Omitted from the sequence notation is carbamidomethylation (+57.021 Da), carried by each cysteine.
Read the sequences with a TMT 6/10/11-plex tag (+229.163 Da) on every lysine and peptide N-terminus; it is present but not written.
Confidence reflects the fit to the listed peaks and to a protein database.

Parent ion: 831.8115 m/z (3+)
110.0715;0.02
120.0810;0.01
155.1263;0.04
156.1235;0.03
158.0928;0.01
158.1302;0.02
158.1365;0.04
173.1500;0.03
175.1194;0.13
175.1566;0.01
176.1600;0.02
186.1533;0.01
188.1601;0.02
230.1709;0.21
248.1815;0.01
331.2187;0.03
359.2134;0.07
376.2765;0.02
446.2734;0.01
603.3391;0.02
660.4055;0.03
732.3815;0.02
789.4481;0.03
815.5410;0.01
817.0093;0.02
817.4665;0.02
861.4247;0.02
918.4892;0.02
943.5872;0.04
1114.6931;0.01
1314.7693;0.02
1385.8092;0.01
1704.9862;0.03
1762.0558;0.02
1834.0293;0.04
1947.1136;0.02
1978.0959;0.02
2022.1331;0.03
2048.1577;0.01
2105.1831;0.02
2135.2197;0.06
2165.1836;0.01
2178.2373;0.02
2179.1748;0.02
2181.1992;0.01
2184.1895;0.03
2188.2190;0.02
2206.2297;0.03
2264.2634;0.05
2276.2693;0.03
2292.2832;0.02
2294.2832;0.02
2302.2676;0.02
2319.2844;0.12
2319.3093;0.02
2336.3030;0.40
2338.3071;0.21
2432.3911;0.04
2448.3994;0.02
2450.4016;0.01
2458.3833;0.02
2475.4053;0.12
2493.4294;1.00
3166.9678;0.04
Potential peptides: {"ELMEEKKEEITGTLR": "very high, 99%"}
PTMs: only the fixed ones
Monoisotopic mass: 2492.4129 Da
Precursor error: -0.1 ppm
Matched intensity: 55%
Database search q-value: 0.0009
Protein's organism: Homo sapiens
Neutral mass: 2492.413 Da
Residues whose order the peaks leave open: none
Ions assigned:
m/z 175.1194: y1+
m/z 446.2734: y4+
m/z 660.4055: y6+
m/z 789.4481: y7+
m/z 918.4892: y8+
m/z 817.0093: y10++
m/z 1762.0558: y11+
m/z 2022.1331: y13+
m/z 2135.2197: y14+
m/z 359.2134: b1+
m/z 603.3391: b3+
m/z 732.3815: b4+
m/z 861.4247: b5+
m/z 1704.9862: b8+
m/z 1834.0293: b9+
m/z 1947.1136: b10+
m/z 2048.1577: b11+
m/z 2105.1831: b12+
m/z 2206.2297: b13+
m/z 2319.3093: b14+
m/z 158.0928: y1-NH3+
m/z 2188.2190: b13-H2O+
m/z 331.2187: a1+
m/z 2178.2373: a13+
m/z 2493.4294: precursor+
m/z 230.1709: cleaved tag

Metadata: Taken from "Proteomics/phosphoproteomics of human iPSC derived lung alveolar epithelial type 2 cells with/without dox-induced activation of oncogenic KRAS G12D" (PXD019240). The biological material was derived from Homo sapiens. Proteins were digested with trypsin. The experiment used Q Exactive HF-X as its mass spectrometer. Where isotope peaks gave a fragment's charge, it was converted to its singly charged m/z.